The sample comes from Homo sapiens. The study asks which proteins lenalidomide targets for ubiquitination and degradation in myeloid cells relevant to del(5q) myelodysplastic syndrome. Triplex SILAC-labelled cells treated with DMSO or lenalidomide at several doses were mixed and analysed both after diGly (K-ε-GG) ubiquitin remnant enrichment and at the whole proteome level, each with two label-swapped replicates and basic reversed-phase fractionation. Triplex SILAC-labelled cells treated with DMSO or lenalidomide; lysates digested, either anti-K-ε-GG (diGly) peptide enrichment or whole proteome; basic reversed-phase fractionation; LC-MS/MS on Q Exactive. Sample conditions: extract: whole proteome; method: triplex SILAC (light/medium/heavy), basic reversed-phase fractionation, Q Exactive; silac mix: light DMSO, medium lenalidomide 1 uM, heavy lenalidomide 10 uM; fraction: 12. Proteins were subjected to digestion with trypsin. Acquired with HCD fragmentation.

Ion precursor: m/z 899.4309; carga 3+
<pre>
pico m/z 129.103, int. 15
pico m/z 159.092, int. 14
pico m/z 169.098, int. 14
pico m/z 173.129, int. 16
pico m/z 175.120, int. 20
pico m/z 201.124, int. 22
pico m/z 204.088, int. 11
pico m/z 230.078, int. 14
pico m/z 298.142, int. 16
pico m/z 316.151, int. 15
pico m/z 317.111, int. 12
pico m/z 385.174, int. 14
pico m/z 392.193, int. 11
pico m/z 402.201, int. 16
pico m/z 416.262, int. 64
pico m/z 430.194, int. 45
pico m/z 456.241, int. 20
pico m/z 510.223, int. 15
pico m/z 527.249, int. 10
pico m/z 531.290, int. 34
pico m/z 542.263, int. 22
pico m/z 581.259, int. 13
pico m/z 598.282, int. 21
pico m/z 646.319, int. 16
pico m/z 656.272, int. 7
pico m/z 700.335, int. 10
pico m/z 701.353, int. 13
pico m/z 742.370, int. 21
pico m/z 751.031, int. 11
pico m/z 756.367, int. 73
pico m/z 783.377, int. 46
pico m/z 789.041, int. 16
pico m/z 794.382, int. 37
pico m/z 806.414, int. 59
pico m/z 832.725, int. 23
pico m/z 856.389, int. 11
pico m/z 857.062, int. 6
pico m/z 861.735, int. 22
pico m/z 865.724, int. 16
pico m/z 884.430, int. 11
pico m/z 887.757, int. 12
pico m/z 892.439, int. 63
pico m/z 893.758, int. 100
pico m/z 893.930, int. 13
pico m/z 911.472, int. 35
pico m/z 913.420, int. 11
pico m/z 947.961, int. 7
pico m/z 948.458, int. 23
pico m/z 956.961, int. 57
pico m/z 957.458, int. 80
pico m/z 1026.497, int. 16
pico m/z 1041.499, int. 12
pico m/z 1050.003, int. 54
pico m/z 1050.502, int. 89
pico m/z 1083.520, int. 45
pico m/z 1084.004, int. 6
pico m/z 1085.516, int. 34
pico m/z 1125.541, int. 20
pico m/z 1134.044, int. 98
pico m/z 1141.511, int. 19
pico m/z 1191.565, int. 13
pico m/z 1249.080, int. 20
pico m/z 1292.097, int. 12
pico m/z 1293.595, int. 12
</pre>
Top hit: LSDNPAWEGDKGNTKGDKHDDLQR (confidence 99%)
Formula: C112H174N36O42 | Monoisotopic mass: 2695.2586 Da | Error: +4.5 ppm
Ion assignments:
893.76 precursor-NH3^3
1134.04 y20^2
1050.50 y18^2+i
957.46 b18^2
416.26 y3
892.44 y16^2
806.41 y14^2
956.96 y17^2
1050.00 y18^2
783.38 y6
430.19 b4
1083.52 y9
794.38 y21^3
911.47 y7
531.29 y4
1085.52 y19^2
948.46 b18-H2O^2
832.73 y22^3
201.12 b2
861.74 y23^3
542.26 y9^2
742.37 y13^2
598.28 b6
175.12 y1
456.24 y7^2
1125.54 y20-NH3^2
298.14 b3-H2O
173.13 a2
402.20 a4
646.32 y5
1026.50 y8
316.15 b3
510.22 b5-NH3
230.08 int DN
159.09 immonium W
169.10 int PA
581.26 b6-NH3
1041.50 y18-NH3^2
317.11 int SDN
1292.10 y23^2
392.19 y6^2
527.25 b5
656.27 int PAWEGD
947.96 y17-H2O^2